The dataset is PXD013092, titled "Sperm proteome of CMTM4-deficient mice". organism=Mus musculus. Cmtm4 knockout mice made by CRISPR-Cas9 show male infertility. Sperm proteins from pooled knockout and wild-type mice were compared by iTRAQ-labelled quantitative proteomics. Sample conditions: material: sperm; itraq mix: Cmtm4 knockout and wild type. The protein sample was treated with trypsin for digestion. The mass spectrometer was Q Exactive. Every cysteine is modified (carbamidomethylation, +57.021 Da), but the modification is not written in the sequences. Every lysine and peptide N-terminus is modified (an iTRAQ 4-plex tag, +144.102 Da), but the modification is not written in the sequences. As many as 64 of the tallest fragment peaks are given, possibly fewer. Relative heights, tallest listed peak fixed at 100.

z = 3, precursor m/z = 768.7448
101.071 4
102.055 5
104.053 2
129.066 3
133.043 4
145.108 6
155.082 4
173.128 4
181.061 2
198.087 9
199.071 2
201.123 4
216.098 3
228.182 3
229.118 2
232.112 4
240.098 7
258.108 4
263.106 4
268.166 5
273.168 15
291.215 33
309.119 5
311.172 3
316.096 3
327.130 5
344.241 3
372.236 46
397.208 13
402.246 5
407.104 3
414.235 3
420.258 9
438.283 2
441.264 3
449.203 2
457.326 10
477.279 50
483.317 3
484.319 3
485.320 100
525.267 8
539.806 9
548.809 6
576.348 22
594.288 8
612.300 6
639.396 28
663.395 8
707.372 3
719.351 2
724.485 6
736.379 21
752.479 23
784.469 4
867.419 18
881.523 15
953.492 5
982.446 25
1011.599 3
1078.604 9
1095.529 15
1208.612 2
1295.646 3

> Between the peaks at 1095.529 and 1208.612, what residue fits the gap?
Spacing 113.083 -> leucine or isoleucine (L/I), residue mass 113.084.

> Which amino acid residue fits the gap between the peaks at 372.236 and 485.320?
Here the gap is 113.084, a match for leucine or isoleucine (L/I) with its residue mass of 113.084.

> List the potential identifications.
#1 QVIPGLEQSLLDMCVGEK (confidence 99%)

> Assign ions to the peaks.
101.071 = Q immonium, 102.055 = E immonium, 104.053 = M immonium, 133.043 = C(cam) immonium, 145.108 = whole tag, 155.082 = internal PG, 173.128 = internal SL-CO, 198.087 = internal QS-H2O, 201.123 = internal SL, 216.098 = internal QS, 229.118 = internal LD, 240.098 = internal EQ-H2O, 258.108 = internal EQ, 268.166 = internal IPG, 273.168 = b1, 291.215 = y1, 344.241 = a2, 372.236 = b2, 397.208 = internal PGLE, 402.246 = y2-H2O, 407.104 = internal DMC, 420.258 = y2, 457.326 = a3, 477.279 = y3, 485.320 = b3, 525.267 = internal PGLEQ, 576.348 = y4, 612.300 = internal PGLEQS, 639.396 = b5, 719.351 = y5-NH3, 724.485 = a6, 736.379 = y5, 752.479 = b6, 867.419 = y6, 881.523 = b7, 982.446 = y7, 1078.604 = b9-H2O, 1095.529 = y8, 1208.612 = y9, 1295.646 = y10

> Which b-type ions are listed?
b1, b2, b3, b5, b6 and b7.

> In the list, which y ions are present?
y1, y2, y3, y4, y5, y6, y7, y8, y9 and y10.

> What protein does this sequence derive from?
Peptidyl-prolyl cis-trans isomerase FKBP11 (Fkbp11, Q9D1M7), residues 91 to 108.

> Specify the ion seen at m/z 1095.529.
The signal at m/z 1095.529 is annotated y8: the last 8 residues (LDMCVGEK), charge 1+.